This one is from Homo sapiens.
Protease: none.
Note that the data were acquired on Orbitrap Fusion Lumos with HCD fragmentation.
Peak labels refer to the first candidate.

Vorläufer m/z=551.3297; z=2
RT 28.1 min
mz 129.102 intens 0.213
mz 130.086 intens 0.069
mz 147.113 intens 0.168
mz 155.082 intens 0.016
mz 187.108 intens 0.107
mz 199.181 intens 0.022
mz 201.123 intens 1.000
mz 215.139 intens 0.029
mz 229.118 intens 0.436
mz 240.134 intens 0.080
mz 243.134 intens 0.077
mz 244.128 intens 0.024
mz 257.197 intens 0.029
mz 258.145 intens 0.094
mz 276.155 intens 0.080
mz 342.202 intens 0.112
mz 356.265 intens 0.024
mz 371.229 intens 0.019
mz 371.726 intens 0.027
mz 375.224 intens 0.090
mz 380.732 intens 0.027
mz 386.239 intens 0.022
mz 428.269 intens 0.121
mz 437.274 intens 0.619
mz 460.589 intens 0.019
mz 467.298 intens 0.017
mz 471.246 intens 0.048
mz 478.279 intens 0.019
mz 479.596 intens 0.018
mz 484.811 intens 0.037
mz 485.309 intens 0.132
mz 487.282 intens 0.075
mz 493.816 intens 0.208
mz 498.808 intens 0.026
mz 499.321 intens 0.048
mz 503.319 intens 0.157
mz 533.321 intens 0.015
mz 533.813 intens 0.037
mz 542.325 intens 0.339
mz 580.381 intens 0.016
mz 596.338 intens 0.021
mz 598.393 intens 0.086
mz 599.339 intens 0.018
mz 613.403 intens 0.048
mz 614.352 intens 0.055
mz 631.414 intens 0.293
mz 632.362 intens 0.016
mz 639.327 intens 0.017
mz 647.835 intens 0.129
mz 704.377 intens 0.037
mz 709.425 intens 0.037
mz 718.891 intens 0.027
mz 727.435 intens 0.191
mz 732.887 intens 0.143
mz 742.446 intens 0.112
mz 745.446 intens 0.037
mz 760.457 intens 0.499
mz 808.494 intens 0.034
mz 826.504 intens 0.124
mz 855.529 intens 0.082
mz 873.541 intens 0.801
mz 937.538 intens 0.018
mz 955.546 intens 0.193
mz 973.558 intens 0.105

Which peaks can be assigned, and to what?
  201.123 a2
  873.541 y7
  437.274 y7²⁺
  760.457 y6
  229.118 b2
  542.325 precursor-H2O²⁺
  631.414 y5
  129.102 y1-H2O
  493.816 y8²⁺
  955.546 b8
  727.435 b6
  147.113 y1
  503.319 y4
  485.309 y4-H2O
  826.504 b7
  428.269 y7-H2O²⁺
  342.202 b3
  742.446 y6-H2O
  258.145 y2-H2O
  375.224 y3
  855.529 y7-H2O
  276.155 y2
  243.134 int(LE)
  130.086 y1-NH3
  499.321 int(LEKK)
  613.403 y5-H2O
  471.246 b4
  484.811 y8-H2O²⁺
  709.425 b6-H2O
  808.494 b7-H2O
  215.139 int(LE-CO)
  257.197 int(KK)
  380.732 y6²⁺
  371.726 y6-H2O²⁺
  356.265 int(KKV)
  386.239 int(EKK)
  371.229 int(LEK)
  478.279 b8²⁺
  937.538 b8-H2O
  599.339 b5

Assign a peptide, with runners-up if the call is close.
DILEKKVEK
ID confidence: 0.99

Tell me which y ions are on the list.
y1, y2, y3, y4, y5, y6, y7 and y8.

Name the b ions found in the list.
b2, b3, b4, b5, b6, b7 and b8.

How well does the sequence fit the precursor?
Calc. m/z 551.3293, error +0.7 ppm.

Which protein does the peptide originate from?
Heat shock protein HSP 90-alpha (HSP90AA1, P07900), residues 577 to 585.